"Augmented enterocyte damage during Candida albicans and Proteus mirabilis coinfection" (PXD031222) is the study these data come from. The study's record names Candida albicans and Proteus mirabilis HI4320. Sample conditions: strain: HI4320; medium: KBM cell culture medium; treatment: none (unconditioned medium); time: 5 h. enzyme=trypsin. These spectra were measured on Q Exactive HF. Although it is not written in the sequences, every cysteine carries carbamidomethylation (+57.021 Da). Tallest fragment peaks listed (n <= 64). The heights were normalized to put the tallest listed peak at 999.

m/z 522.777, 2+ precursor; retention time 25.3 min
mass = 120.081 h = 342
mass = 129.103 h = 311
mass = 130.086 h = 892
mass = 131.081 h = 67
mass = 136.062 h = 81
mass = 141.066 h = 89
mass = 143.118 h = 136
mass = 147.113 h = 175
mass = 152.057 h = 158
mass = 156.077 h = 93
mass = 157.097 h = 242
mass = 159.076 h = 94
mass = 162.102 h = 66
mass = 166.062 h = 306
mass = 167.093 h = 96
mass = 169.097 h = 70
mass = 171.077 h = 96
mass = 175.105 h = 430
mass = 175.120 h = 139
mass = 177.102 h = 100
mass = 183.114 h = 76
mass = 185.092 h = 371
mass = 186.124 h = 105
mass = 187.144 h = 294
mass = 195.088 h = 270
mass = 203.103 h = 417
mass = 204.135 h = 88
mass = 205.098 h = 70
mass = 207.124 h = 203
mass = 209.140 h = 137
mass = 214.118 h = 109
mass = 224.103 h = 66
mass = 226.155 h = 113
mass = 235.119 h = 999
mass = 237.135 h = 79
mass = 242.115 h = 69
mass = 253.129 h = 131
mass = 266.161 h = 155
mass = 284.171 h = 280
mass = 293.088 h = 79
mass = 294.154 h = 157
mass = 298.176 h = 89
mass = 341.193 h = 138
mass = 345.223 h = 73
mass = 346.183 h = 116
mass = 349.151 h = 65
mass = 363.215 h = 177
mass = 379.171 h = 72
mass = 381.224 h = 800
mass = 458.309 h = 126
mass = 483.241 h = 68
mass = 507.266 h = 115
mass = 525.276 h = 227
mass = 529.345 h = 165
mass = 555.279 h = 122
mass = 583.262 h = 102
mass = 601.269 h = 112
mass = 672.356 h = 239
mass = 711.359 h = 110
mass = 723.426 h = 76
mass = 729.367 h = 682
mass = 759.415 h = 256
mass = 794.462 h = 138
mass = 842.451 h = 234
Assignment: TTIGFGSPHK, high, 99%
Elemental formula: C47H73N13O14
Intensity explained: 59%
Backbone bonds with an ion: 6 of 9
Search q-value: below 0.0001
Taxon: Proteus mirabilis
Observed mass: 1043.539 Da
Ions assigned: 120.081 (immonium F), 129.103 (y1-H2O), 130.086 (y1-NH3), 147.113 (y1), 175.105 (a2), 177.102 (internal GF-CO), 185.092 (b2-H2O), 203.103 (b2), 205.098 (internal GF), 207.124 (internal PH-CO), 224.103 (internal GSP-H2O), 235.119 (internal PH), 242.115 (internal GSP), 266.161 (y2-H2O), 284.171 (y2), 298.176 (b3-H2O), 349.151 (internal GFGS), 363.215 (y3-H2O), 379.171 (internal GSPH), 381.224 (y3), 507.266 (y5-H2O), 525.276 (y5), 711.359 (y7-H2O), 729.367 (y7), 842.451 (y8)